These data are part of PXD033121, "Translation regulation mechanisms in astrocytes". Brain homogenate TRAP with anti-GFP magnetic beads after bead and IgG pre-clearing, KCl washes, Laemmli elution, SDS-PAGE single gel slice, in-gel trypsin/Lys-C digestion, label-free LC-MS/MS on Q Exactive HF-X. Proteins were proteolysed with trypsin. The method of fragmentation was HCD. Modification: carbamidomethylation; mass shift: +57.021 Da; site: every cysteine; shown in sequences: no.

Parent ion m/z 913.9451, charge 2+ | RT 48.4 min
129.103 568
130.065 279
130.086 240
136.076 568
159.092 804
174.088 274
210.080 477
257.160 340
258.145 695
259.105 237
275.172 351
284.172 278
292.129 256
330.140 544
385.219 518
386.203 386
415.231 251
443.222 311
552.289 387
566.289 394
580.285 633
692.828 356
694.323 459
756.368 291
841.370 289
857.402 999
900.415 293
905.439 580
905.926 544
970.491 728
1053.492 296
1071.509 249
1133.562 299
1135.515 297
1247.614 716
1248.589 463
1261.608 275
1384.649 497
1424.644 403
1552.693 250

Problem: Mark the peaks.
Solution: {"129.103": "y_1-18", "130.086": "y_1-17", "136.076": "imm(Y)", "159.092": "imm(W)", "257.160": "y_2-18", "258.145": "y_2-17", "259.105": "int. SGN", "275.172": "y_2", "292.129": "int. TW(+3.99)", "330.140": "b_4", "385.219": "y_3-18", "386.203": "y_3-17", "415.231": "a_5", "443.222": "b_5", "552.289": "a_6", "566.289": "y_4", "580.285": "b_6", "692.828": "y_10^2+", "694.323": "b_7", "756.368": "y_5", "857.402": "b_8", "905.439": "parent-17^2+", "970.491": "b_9", "1053.492": "b_10-18", "1071.509": "b_10", "1133.562": "y_8", "1247.614": "y_9", "1261.608": "b_11", "1384.649": "y_10", "1424.644": "b_12", "1552.693": "b_13"}

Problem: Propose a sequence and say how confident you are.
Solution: ASGNIHNYLTW(+3.99)YQQK - strong

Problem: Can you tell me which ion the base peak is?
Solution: mz=857.402; ion=b_8; description=the first 8 residues (ASGNIHNY), charge 1+

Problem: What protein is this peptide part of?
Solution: LC protein (LC, A0A0C6EL31), residues 45 to 59.

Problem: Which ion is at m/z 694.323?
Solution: The signal at m/z 694.323 corresponds to b_7, namely the first 7 residues (ASGNIHN), charge 1+.

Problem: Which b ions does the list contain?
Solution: b4, b5, b6, b7, b8, b9, b10, b11, b12 and b13.